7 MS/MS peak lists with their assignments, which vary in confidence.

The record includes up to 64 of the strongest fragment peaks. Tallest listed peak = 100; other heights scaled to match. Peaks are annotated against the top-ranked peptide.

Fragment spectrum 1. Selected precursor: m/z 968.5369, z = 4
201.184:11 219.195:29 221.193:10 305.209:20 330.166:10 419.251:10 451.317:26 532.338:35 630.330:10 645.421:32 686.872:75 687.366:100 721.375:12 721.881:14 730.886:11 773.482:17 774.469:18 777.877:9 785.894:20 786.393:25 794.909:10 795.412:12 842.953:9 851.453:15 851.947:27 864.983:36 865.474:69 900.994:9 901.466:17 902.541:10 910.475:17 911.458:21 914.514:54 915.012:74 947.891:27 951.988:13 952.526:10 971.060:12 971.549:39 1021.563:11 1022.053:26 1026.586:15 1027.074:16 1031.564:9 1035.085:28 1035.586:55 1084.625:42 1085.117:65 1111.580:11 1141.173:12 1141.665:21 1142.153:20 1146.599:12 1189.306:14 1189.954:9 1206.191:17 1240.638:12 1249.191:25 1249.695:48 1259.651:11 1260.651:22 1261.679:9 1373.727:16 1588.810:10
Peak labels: 330.166 (internal LSE), 419.251 (b1), 451.317 (y1), 532.338 (b2), 645.421 (b3), 773.482 (b4), 865.474 (y10++), 911.458 (y5), 915.012 (y11++), 971.549 (y12++), 1026.586 (y13-H2O++), 1027.074 (y13-NH3++), 1035.586 (y13++), 1085.117 (y14++), 1111.580 (y7), 1141.665 (y15++), 1206.191 (y16++), 1240.638 (y8), 1249.695 (y17++), 1259.651 (b8), 1260.651 (b8 M+1), 1588.810 (b11)
Assignment: [+304.2054]-NILQQEDNLSEIVQLVGK[+304.2054]ESLSEDQ[+0.9840]K[+304.2054] with an M+1 precursor
Est. probability: 0.50
Alternative assignments: [+304.2054]-NILQQEDNLSEIVQLVGK[+304.2054]ESLSEDQK[+304.2054] with an M+2 precursor, probability 0.30
Either deamidation, or the instrument picked a heavier isotope.

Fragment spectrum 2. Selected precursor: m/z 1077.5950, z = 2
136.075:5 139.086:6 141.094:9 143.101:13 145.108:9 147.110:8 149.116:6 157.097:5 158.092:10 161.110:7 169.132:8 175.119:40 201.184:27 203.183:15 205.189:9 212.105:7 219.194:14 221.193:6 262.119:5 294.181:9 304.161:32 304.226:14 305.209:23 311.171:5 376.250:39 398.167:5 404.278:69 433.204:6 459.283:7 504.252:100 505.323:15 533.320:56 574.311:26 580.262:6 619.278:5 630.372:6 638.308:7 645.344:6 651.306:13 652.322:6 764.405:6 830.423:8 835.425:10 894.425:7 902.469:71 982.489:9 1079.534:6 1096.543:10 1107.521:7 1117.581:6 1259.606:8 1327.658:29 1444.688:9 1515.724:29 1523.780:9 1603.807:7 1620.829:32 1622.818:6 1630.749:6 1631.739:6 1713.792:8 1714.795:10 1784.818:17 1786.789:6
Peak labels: 158.092 (y1-NH3), 175.119 (y1), 294.181 (internal PPV), 311.171 (internal VPN), 404.278 (b1), 504.252 (y6), 505.323 (a2), 533.320 (b2), 619.278 (y7), 630.372 (b3), 902.469 (y10), 1327.658 (y14), 1523.780 (y16), 1603.807 (y17-NH3), 1620.829 (y17)
Assignment: [+304.2054]-VQ[+0.9840]PPVPNVDGLLDGGASGR with an M+1 precursor
Est. probability: 0.85
Alternative assignments: [+304.2054]-VQPPVPNVDGLLDGGASGR with an M+2 precursor, probability 0.05
Either deamidation, or the instrument picked a heavier isotope.
PTMs: an iTRAQ 8-plex tag on the N-terminus and deamidation on Q2
Chemical formula: C86[13C]7H153N26[15N]O31
Intensity explained: 47%
Protein match: Coatomer subunit alpha (PHATRDRAFT_21929, B7G4Z7)
Organism: Phaeodactylum tricornutum

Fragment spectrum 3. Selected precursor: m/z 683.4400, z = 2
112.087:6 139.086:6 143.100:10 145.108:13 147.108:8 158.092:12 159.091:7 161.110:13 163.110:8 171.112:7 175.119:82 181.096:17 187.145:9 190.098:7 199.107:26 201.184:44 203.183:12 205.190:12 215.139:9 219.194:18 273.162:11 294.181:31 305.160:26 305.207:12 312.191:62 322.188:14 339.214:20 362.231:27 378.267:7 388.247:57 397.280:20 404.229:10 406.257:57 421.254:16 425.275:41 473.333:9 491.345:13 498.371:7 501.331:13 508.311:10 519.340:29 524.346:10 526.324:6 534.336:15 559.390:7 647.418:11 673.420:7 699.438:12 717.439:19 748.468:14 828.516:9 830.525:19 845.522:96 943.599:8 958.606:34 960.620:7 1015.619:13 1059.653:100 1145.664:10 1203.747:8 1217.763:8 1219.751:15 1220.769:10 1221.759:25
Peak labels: 112.087 (imm(R-NH3)), 158.092 (y1-NH3), 175.119 (y1), 294.181 (internal LPT-H2O), 305.160 (y2-NH3), 312.191 (internal LPT), 322.188 (y2), 378.267 (a1), 404.229 (y3-NH3), 406.257 (b1), 421.254 (y3), 425.275 (internal LPTL), 491.345 (a2), 501.331 (b2-H2O), 519.340 (b2), 534.336 (y4), 647.418 (y5), 673.420 (parent-H2O++), 699.438 (b4-H2O), 717.439 (b4), 748.468 (y6), 830.525 (b5), 845.522 (y7), 943.599 (b6), 958.606 (y8)
Assignment: [+304.2054]-TLPTLIVFR with an M+2 precursor
Est. probability: 0.99
PTMs: an iTRAQ 8-plex tag on the N-terminus
Chemical formula: C58[13C]7H110N15[15N]O15
Intensity explained: 51%
Protein match: Thioredoxin domain-containing protein (PTTT1_LOCUS24817, A0A8J9T6J5)
Organism: Phaeodactylum tricornutum

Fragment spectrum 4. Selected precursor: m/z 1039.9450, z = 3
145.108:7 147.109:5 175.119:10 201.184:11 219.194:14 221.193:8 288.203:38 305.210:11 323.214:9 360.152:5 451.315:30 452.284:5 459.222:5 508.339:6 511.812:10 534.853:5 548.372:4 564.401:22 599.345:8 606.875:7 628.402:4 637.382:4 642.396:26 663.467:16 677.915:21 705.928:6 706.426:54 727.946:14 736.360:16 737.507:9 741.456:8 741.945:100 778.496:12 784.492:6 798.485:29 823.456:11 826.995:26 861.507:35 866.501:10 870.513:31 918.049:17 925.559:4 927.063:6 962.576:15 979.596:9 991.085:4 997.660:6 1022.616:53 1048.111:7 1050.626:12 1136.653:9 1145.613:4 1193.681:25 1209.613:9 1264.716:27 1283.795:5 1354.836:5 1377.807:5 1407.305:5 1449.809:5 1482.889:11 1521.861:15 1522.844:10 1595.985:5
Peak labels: 305.210 (intact tag), 360.152 (internal PFD), 451.315 (y1), 459.222 (internal PFDV), 511.812 (y6++), 534.853 (b4++), 564.401 (y2), 606.875 (b6++), 642.396 (b7++), 663.467 (y3), 677.915 (b8++), 706.426 (b9++), 737.507 (b1), 741.945 (b10++), 778.496 (y4), 798.485 (b11++), 826.995 (b12++), 861.507 (b13-H2O++), 870.513 (b13++), 918.049 (b14-H2O++), 925.559 (y5), 927.063 (b14++), 962.576 (b15++), 991.085 (b16++), 997.660 (b3), 1022.616 (y6), 1048.111 (b17++), 1136.653 (y7), 1193.681 (y8), 1264.716 (y9), 1283.795 (b7), 1354.836 (b8), 1377.807 (y10), 1482.889 (b10), 1521.861 (y12), 1595.985 (b11)
Assignment: [+304.2054]-K[+304.2054]FLAGSAAGAIGSIAGNPFDVLK[+304.2054] with an M+1 precursor
Est. probability: 0.99
PTMs: an iTRAQ 8-plex tag on the N-terminus, an iTRAQ 8-plex tag on K1 and an iTRAQ 8-plex tag on K23
Chemical formula: C122[13C]21H234N35[15N]3O38
Intensity explained: 72%
Protein match: Uncharacterized protein (PTTT1_LOCUS12726, A0A8J9S1X8)
Organism: Phaeodactylum tricornutum

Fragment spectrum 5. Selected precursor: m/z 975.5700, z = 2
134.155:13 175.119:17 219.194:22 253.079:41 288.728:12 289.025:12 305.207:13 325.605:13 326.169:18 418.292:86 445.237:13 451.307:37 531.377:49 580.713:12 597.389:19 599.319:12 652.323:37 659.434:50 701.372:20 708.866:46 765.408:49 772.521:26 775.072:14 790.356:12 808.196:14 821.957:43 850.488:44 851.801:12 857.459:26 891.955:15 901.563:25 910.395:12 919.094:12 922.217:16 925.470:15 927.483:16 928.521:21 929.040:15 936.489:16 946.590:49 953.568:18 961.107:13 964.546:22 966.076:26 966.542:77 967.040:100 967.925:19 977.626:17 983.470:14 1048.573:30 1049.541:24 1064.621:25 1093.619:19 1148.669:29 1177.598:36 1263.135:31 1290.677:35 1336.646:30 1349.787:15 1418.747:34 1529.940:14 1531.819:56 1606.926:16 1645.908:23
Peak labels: 175.119 (y1), 418.292 (b1), 531.377 (b2), 659.434 (b3), 701.372 (y7), 772.521 (b4), 901.563 (b5), 966.542 (parent-NH3++), 967.040 (parent-NH3++ M+1), 1048.573 (y10), 1064.621 (b6), 1177.598 (y11), 1290.677 (y12), 1418.747 (y13), 1531.819 (y14)
Assignment: [+304.2054]-LLQIEYALNAVANGR with an M+1 precursor
Est. probability: 0.99
PTMs: an iTRAQ 8-plex tag on the N-terminus
Chemical formula: C80[13C]7H145N24[15N]O25
Intensity explained: 39%
Protein match: Proteasome alpha-type subunits domain-containing protein (PTTT1_LOCUS33972, A0A8J9X921)
Organism: Phaeodactylum tricornutum

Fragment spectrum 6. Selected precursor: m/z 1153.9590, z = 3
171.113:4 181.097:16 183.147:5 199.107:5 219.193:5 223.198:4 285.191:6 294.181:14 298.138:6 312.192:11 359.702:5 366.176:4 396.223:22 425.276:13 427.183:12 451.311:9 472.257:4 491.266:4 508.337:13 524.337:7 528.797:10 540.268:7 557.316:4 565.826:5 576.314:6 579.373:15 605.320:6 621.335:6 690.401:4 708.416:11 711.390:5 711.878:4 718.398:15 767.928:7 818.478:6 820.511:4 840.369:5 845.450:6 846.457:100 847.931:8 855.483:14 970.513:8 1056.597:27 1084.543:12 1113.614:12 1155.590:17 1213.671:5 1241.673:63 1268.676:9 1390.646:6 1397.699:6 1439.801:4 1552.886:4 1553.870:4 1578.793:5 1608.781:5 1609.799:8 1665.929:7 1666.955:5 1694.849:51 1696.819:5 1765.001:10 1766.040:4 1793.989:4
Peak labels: 171.113 (internal IG), 181.097 (internal PT-H2O), 199.107 (internal PT), 294.181 (internal PTL-H2O), 298.138 (internal PAE), 312.192 (internal PTL), 396.223 (internal QPIG), 425.276 (internal PTLL), 427.183 (internal PAEE), 451.311 (y1), 491.266 (b2), 508.337 (y2), 579.373 (y3), 605.320 (b3), 690.401 (y4-H2O), 708.416 (y4), 718.398 (b4), 846.457 (b5), 847.931 (y13++), 855.483 (y5), 970.513 (y6), 1056.597 (b7), 1084.543 (y7), 1113.614 (b8), 1155.590 (y8), 1213.671 (a9), 1241.673 (b9), 1268.676 (y9), 1397.699 (y10), 1665.929 (b13), 1694.849 (y13), 1765.001 (b14)
Assignment: [+304.2054]-DANLQPIGQPTLLVPAEELANDFEAGK[+304.2054] with an M+1 precursor
Est. probability: 0.99
PTMs: an iTRAQ 8-plex tag on the N-terminus and an iTRAQ 8-plex tag on K27
Chemical formula: C140[13C]14H248N38[15N]2O49
Intensity explained: 76%
Protein match: peptidylprolyl isomerase (PHATRDRAFT_bd1648, B7S404)
Organism: Phaeodactylum tricornutum

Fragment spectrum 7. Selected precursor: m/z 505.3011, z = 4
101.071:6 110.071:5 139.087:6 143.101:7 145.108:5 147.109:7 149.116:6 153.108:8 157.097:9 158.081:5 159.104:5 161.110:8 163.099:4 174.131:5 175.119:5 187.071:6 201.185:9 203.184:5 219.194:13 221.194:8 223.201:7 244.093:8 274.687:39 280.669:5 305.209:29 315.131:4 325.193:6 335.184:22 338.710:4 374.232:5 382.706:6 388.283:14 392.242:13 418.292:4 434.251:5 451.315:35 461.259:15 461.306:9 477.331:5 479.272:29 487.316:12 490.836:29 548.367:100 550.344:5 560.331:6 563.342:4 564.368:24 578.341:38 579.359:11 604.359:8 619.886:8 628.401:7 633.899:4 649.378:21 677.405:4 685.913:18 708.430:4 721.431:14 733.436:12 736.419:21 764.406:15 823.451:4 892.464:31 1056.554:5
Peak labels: 175.119 (y1), 338.710 (y6++), 434.251 (b1), 579.359 (y5), 604.359 (b3), 633.899 (y9++), 733.436 (y7)
Assignment: [+304.2054]-ELGM[+15.9949]TK[+304.2054]GPPPPLR with an M+1 precursor
Est. probability: 0.70
Alternative assignments: [+304.2054]-LQM[+15.9949]QSEK[+304.2054]PK[+304.2054] with an M+1 precursor, probability 0.10
Different peptides fit this precursor.

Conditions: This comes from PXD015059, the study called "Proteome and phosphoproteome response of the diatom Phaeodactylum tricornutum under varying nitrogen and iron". The sample was obtained from Phaeodactylum tricornutum. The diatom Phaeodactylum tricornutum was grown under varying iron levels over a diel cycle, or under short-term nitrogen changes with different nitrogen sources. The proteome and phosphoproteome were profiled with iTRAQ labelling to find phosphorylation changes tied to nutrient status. Digestion protease: trypsin. The peptides were measured on LTQ Orbitrap Velos.